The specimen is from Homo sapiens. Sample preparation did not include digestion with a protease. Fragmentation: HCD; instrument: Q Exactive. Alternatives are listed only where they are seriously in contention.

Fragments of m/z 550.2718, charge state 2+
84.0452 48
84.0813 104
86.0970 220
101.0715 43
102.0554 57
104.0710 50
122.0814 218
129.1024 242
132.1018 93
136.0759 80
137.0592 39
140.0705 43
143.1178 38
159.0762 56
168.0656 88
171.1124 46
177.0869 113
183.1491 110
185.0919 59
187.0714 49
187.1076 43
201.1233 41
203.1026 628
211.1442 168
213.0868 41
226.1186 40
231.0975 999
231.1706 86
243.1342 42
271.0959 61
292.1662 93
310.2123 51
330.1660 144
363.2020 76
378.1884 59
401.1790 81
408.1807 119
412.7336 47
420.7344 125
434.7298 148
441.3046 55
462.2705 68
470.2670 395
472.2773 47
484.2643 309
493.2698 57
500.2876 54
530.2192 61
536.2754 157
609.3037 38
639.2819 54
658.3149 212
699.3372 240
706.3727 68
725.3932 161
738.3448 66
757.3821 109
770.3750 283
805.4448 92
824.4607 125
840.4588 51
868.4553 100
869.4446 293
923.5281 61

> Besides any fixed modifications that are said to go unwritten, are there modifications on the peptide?
Yes, the peptide bears oxidation on M7.

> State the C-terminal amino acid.
L/I, that is, leucine or isoleucine.

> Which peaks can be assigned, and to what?
* 84.0452 = imm. E-H2O
* 84.0813 = imm. K-NH3
* 86.0970 = imm. L/I
* 102.0554 = imm. E
* 132.1018 = y1
* 136.0759 = imm. Y
* 143.1178 = internal-VA-CO
* 171.1124 = internal-VA
* 203.1026 = a2
* 213.0868 = b2-H2O
* 231.0975 = b2
* 243.1342 = y2-H2O
* 292.1662 = internal-YK
* 330.1660 = b3
* 363.2020 = internal-AYK
* 408.1807 = y3
* 462.2705 = internal-VAYK
* 472.2773 = y4-CH4SO
* 536.2754 = y4
* 699.3372 = y5
* 706.3727 = y6-CH4SO
* 770.3750 = y6
* 805.4448 = y7-CH4SO
* 869.4446 = y7

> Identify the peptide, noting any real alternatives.
TEVAYKM(+15.99)EL
ID confidence: confident, 99%
Close rivals: n/a
Further peaks fit a co-eluting peptide: REDEKPLVL (2+, m/z 549.81): y2 231.1706, b3 401.1790, y4 441.3046, b4 530.2192, b5 658.3149, b7 868.4553